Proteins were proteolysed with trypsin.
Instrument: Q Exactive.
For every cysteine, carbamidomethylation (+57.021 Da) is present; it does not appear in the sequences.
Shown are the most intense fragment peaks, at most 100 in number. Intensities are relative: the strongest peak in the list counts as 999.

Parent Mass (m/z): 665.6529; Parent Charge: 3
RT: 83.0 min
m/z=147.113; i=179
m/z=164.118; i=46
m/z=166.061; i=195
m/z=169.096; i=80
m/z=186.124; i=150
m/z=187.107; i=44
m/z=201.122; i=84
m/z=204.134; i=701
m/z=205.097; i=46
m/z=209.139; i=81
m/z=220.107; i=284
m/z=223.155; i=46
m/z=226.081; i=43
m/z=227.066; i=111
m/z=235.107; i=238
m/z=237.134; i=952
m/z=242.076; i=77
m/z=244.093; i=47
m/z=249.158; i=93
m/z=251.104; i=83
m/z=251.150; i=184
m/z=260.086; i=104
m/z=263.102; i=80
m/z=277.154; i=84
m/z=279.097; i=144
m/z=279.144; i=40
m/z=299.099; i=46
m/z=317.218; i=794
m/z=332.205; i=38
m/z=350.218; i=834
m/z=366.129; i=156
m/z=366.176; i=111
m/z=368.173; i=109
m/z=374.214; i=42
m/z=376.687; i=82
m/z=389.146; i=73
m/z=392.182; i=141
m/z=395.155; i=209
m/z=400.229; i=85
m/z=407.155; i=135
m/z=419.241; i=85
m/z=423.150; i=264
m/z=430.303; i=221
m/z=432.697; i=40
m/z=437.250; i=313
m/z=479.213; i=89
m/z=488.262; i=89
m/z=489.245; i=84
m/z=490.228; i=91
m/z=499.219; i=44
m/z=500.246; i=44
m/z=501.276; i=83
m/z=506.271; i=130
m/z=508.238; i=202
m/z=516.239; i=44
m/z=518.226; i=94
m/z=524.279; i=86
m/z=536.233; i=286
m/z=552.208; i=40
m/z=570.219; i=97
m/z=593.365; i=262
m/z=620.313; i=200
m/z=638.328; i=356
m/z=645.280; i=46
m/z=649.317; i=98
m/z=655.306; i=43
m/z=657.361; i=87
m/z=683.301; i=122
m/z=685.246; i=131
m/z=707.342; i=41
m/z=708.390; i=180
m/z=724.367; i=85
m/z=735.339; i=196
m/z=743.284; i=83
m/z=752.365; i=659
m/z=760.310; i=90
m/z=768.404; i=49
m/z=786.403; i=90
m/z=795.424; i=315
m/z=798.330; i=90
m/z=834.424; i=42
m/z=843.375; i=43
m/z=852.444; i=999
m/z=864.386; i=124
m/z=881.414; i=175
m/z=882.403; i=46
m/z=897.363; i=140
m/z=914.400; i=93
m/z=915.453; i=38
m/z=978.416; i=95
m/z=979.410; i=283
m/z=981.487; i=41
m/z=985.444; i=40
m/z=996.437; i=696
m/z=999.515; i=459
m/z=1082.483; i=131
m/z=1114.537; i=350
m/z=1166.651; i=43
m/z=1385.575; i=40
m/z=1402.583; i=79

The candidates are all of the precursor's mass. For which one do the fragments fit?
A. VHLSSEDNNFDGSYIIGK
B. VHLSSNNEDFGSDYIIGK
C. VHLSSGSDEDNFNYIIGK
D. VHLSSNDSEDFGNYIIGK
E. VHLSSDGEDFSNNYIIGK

B.

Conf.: 0.99
Assigned peaks:
* 147.113 = y1
* 204.134 = y2
* 317.218 = y3
* 430.303 = y4
* 593.365 = y5
* 708.390 = y6
* 795.424 = y7
* 852.444 = y8
* 999.515 = y9
* 1114.537 = y10
* 237.134 = b2
* 350.218 = b3
* 437.250 = b4
* 524.279 = b5
* 638.328 = b6
* 752.365 = b7
* 376.687 = b7++
* 881.414 = b8
* 996.437 = b9
* 1402.583 = b13
* 186.124 = y2-H2O
* 187.107 = y2-NH3
* 332.205 = b3-H2O
* 419.241 = b4-H2O
* 506.271 = b5-H2O
* 620.313 = b6-H2O
* 735.339 = b7-NH3
* 368.173 = b7-NH3++
* 864.386 = b8-NH3
* 432.697 = b8-NH3++
* 978.416 = b9-H2O
* 979.410 = b9-NH3
* 209.139 = a2
* 724.367 = a7
* 201.122 = internal-LS
* 205.097 = internal-FG
* 223.155 = internal-HL-CO
* 226.081 = internal-NE-H2O
* 235.107 = internal-DF-CO
* 242.076 = internal-GSD-H2O
* 244.093 = internal-NE
* 249.158 = internal-YI-CO
* 251.104 = internal-DY-CO
* 251.150 = internal-HL
* 260.086 = internal-GSD
* 263.102 = internal-DF
* 277.154 = internal-YI
* 279.097 = internal-DY
* 366.129 = internal-SDY
* 392.182 = internal-DYI
* 407.155 = internal-DFGS
* 423.150 = internal-GSDY
* 479.213 = internal-SDYI